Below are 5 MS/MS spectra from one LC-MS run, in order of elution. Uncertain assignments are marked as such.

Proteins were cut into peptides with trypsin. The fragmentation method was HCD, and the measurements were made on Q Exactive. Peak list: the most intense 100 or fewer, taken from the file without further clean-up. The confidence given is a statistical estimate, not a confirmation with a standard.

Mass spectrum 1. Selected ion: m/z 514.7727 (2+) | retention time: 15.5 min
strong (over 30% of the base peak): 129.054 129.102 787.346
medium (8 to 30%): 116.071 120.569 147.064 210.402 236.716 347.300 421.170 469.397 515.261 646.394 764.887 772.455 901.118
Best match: KIEEEQRP
Estimated confidence: 75%
Also possible: -
What each peak is:
mz,ion
116.071,y1
787.346,y6

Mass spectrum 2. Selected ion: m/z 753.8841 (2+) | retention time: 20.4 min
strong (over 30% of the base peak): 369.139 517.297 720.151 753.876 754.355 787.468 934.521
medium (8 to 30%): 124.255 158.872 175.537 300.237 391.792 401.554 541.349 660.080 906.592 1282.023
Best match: EEQWFAAKPATTK
Estimated confidence: 90%
Also possible: -
Precursor error: +1.5 ppm
What each peak is:
mz,ion
517.297,y5
787.468,y8
934.521,y9
369.139,b3-H2O

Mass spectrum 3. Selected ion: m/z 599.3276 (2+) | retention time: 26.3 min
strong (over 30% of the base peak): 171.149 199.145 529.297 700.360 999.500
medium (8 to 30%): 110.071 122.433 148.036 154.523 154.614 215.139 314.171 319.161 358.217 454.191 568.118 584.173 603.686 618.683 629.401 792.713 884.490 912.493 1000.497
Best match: VVIADDEPLAR
Estimated confidence: 30%
Also possible: -
What each peak is:
mz,ion
700.360,y6
999.500,y9
199.145,b2
171.149,a2
1000.497,y9 M+1

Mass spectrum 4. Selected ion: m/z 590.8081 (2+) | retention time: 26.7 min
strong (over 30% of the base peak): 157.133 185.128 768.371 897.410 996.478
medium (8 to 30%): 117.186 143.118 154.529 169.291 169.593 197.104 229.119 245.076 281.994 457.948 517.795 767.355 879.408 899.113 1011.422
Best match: ALVEYDETLK
Estimated confidence: 80%
Also possible: -
What each peak is:
mz,ion
768.371,y6
897.410,y7
996.478,y8
185.128,b2
879.408,y7-H2O
157.133,a2
229.119,int(VE)
245.076,int(DE)

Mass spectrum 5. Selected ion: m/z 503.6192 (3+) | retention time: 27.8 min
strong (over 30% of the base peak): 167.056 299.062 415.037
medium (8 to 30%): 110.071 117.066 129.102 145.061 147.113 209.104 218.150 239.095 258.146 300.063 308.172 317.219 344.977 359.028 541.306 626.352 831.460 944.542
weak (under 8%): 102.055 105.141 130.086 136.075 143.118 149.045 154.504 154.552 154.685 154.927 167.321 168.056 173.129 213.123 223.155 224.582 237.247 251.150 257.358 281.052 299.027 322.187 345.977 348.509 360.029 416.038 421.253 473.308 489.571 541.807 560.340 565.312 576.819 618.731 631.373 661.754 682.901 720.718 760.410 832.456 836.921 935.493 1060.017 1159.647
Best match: SGLVAHIAEASGVVAK
Estimated confidence: 99%
Also possible: -
Precursor error: -0.0 ppm
What each peak is:
mz,ion
147.113,y1
218.150,y2
317.219,y3
473.308,y5
560.340,y6
631.373,y7
760.410,y8
831.460,y9
944.542,y10
541.306,y11++
576.819,y12++
626.352,y13++
682.901,y14++
145.061,b2
258.146,b3
565.312,b6
129.102,y1-H2O
130.086,y1-NH3
117.066,a2
308.172,int(VAH)
322.187,int(AHI)
421.253,int(LVAH)
102.055,imm(E)
110.071,imm(H)
541.807,y11++ M+1
832.456,y9 M+1